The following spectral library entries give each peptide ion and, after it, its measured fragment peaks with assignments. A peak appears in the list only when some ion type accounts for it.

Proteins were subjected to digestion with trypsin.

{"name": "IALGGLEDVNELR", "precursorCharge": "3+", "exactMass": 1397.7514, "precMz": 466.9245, "m_z": [102.055,143.118,157.134,171.113,175.119,185.128,216.098,228.135,244.093,271.176,288.202,299.171,384.260,412.255,417.247,514.262,531.291,630.358,745.384,769.411], "rel_int": [596,73,309,66,567,324,222,238,120,86,544,339,268,319,208,125,999,117,397,67], "assignment": ["immonium E","int. LG-CO","a2","int. LG","y1","b2","int. NE-CO","int. LGG","int. NE","y2-NH3","y2","int. ALGG","a5","b5","y3","y4-NH3","y4","y5","y6","b8"]}
Confidence: 99%

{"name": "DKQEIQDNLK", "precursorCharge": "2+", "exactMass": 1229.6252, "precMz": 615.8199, "m_z": [86.097,101.071,129.102,130.086,147.113,226.119,244.129,260.196,354.175,357.176,372.189,374.240,489.268,501.233,558.308,600.303,730.413,859.455,970.484,987.512], "rel_int": [451,149,999,166,296,528,361,127,126,124,221,229,144,53,277,118,351,444,267,271], "assignment": ["immonium L/I","immonium Q","y1-H2O","y1-NH3","y1","b2-H2O","b2","y2","b3-H2O","int. IQD","b3","y3","y4","b4","y9²⁺","y5-NH3","y6","y7","y8-NH3","y8"]}
Confidence: 99%

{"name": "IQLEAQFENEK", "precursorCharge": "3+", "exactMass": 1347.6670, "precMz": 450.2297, "m_z": [101.071,102.055,120.081,129.102,130.086,147.113,201.087,214.155,215.138,225.124,226.081,242.149,243.133,244.093,258.144,276.155,355.234,373.173,390.198,391.163,484.277,501.230,519.238,555.317,666.307,777.340], "rel_int": [171,181,999,372,102,140,50,22,40,61,23,292,54,41,73,46,94,22,110,25,48,53,77,24,160,57], "assignment": ["immonium Q","immonium E","immonium F","y1-H2O","y1-NH3","y1","int. EA","a2","int. LE-CO","b2-NH3","int. EN-H2O","b2","int. LE","int. EN","y2-H2O","y2","b3","y3-NH3","y3","int. FEN","b4","y4-H2O","y4","b5","y5","y6-NH3"]}
Confidence: 99%

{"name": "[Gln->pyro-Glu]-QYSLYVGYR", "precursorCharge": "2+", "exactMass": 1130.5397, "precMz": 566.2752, "m_z": [84.044,86.096,136.076,158.092,173.128,175.119,193.097,201.123,221.091,247.108,362.135,395.203,447.223,457.206,475.219,494.272,657.332,770.416], "rel_int": [70,999,285,22,88,155,26,30,20,53,92,321,73,86,50,292,312,26], "assignment": ["a1","immonium L/I","immonium Y","y1-NH3","int. SL-CO","y1","int. GY-CO","int. SL","int. GY","a2","b3","y3","a4","b4-H2O","b4","y4","y5","y6"]}
Confidence: 98%

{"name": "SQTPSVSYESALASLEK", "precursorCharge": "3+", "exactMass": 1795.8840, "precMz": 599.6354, "m_z": [129.102,130.086,136.076,147.113,159.113,173.129,185.128,187.108,201.124,216.098,223.108,251.102,254.150,258.145,272.160,276.156,317.146,389.239,476.272,547.310,660.393,669.319,731.438,818.460,947.512], "rel_int": [268,88,999,194,71,74,52,57,64,409,199,80,79,209,49,71,74,61,247,331,332,83,144,394,139], "assignment": ["y1-H2O","y1-NH3","immonium Y","y1","int. SV-CO","int. SL-CO","int. AL","int. SV","int. SL","b2","int. SY-CO","int. SY","int. SAL-H2O","y2-H2O","int. SAL","y2","b3","y3","y4","y5","y6","b7-H2O","y7","y8","y9"]}
Confidence: 99%

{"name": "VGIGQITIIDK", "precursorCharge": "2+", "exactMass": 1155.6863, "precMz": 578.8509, "m_z": [84.044,84.081,86.096,101.071,129.102,130.086,143.118,147.113,157.097,171.113,186.087,197.129,215.139,244.128,262.140,270.181,299.171,375.223,400.216,488.307,589.353,702.440,887.521,1057.619], "rel_int": [42,109,999,20,148,61,74,96,61,47,26,16,40,11,73,16,16,88,11,15,77,85,133,47], "assignment": ["immonium Q-NH3","immonium K-NH3","immonium L/I","immonium Q","a2","y1-NH3","int. GI-CO","y1","b2","int. GI","int. GQ","int. IT-H2O","int. IT","y2-H2O","y2","b3","int. IGQ","y3","int. GQIT","y4","y5","y6","y8","y10"]}
Confidence: 99%